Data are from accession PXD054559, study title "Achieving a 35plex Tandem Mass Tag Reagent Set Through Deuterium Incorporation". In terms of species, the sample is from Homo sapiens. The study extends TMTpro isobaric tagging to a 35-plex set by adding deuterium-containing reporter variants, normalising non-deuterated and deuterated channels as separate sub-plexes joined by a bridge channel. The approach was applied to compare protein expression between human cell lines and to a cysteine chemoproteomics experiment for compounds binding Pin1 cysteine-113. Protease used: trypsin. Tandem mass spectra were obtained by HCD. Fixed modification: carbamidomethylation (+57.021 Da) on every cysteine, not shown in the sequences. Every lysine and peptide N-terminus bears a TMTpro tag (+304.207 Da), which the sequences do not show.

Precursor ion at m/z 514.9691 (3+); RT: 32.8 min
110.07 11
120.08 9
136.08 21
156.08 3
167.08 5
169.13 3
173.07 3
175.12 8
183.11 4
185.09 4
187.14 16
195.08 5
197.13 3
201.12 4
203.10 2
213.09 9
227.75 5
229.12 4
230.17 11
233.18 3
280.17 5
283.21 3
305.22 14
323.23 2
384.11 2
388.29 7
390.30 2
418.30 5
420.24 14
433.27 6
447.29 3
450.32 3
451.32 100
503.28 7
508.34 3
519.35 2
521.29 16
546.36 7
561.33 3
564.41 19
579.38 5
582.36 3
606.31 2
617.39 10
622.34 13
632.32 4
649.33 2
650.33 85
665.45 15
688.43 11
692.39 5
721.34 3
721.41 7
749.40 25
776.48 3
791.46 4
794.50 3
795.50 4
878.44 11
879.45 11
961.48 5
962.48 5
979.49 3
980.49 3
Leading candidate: DTEVETLK
Match confidence: 0.99
Mass error: +3.7 ppm
Backbone bonds with an ion: 7 of 7
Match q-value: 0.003
Observed mass: 1541.885 Da
Stretches of unproven order: none
Matched peaks:
110.07 11 unknown
120.08 9 unknown
136.08 21 unknown
156.08 3 unknown
167.08 5 unknown
169.13 3 unknown
173.07 3 unknown
175.12 8 unknown
183.11 4 unknown
185.09 4 unknown
187.14 16 unknown
195.08 5 unknown
197.13 3 unknown
201.12 4 int EV-CO
203.10 2 unknown
213.09 9 unknown
227.75 5 unknown
229.12 4 int EV
230.17 11 unknown
233.18 3 unknown
280.17 5 unknown
283.21 3 unknown
305.22 14 intact tag
323.23 2 unknown
384.11 2 unknown
388.29 7 unknown
390.30 2 unknown
418.30 5 unknown
420.24 14 b1
433.27 6 unknown
447.29 3 y5 2+
450.32 3 unknown
451.32 100 y1
503.28 7 b2-H2O
508.34 3 unknown
519.35 2 unknown
521.29 16 b2
546.36 7 unknown
561.33 3 unknown
564.41 19 y2
579.38 5 unknown
582.36 3 unknown
606.31 2 unknown
617.39 10 unknown
622.34 13 a3
632.32 4 b3-H2O
649.33 2 unknown
650.33 85 b3
665.45 15 y3
688.43 11 unknown
692.39 5 unknown
721.34 3 unknown
721.41 7 a4
749.40 25 b4
776.48 3 y4-H2O
791.46 4 unknown
794.50 3 y4
795.50 4 unknown
878.44 11 b5
879.45 11 b5 isotope
961.48 5 b6-H2O
962.48 5 b6-H2O isotope
979.49 3 b6
980.49 3 unknown